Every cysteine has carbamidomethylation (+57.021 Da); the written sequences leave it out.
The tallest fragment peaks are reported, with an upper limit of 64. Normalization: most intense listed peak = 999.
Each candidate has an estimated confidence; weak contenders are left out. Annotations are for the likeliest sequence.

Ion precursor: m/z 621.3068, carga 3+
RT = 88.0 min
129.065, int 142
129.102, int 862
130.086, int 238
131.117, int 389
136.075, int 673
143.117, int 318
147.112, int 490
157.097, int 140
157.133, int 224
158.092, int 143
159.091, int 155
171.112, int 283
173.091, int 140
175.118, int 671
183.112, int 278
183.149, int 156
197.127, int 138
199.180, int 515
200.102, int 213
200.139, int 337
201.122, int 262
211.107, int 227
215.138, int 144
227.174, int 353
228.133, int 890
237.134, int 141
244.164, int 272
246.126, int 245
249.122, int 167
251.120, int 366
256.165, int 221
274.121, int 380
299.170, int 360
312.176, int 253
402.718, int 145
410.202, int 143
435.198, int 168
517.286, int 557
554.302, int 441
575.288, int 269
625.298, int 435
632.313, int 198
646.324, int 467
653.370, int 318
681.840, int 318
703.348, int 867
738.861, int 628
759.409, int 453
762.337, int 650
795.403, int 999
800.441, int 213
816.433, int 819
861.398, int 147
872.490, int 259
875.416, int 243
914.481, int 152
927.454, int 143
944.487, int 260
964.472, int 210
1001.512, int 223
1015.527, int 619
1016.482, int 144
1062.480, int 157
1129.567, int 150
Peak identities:
| m/z | ion |
|---|---|
| 175.118 | y1 +R |
| 312.176 | y2 +H |
| 554.302 | y4 +LE |
| 653.370 | y5 +V |
| 800.441 | y6 +F |
| 914.481 | y7 +N |
| 1001.512 | y8 +S |
| 435.198 | b3 +RDY |
| 762.337 | b6 +PTE |
| 861.398 | b7 +V |
| 1062.480 | b9 +SN |
| 158.092 | y1-NH3 |
| 136.075 | Imm-Y |
Best candidate: RDYPTEVSNFVLEHR (probable, 90%)
Mods: none | Theoretical neutral mass: 1860.9119 Da | Intensity explained: 20% | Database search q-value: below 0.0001 | Taxon: Sparus aurata | Neutral mass: 1860.899 Da

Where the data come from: The sample was sourced from Sparus aurata. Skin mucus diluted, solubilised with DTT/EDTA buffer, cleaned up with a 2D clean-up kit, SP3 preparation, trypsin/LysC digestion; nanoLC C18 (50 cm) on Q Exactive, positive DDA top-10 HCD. Conditions of this sample: material: skin mucus; treatment: hypoxia. The digest was prepared with trypsin. Run on Q Exactive.